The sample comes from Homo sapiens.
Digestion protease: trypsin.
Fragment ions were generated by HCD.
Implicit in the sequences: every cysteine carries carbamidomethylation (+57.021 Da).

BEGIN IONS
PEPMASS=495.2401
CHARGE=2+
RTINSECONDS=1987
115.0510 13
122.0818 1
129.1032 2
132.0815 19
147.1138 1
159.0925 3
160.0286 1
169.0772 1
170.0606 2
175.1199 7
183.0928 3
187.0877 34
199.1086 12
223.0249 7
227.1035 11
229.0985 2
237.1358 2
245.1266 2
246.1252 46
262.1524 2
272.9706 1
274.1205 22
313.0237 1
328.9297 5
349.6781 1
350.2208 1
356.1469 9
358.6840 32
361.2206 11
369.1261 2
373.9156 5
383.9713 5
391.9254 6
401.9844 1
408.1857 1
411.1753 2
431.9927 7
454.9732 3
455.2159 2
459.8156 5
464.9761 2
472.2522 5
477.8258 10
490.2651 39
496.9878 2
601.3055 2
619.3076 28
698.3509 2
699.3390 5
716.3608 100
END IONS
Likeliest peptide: SWPEEVSR 99%
Modifications: none; From protein: Histone-lysine N-methyltransferase SETD1A (SETD1A, O15047); Position in protein: 1220-1227; Taxon: Homo sapiens; Order taken from the database: S1-W2
Peak assignments: 159.09 is imm. W, 175.12 is y_1+, 199.11 is int(PE-CO), 227.10 is int(PE), 245.13 is y_2-NH3+, 246.13 is a_2+, 262.15 is y_2+, 274.12 is b_2+, 349.68 is y_6-H2O++, 356.15 is int(PEE), 358.68 is y_6++, 361.22 is y_3+, 455.22 is int(PEEV), 472.25 is y_4-H2O+, 490.27 is y_4+, 619.31 is y_5+, 698.35 is y_6-H2O+, 699.34 is y_6-NH3+, 716.36 is y_6+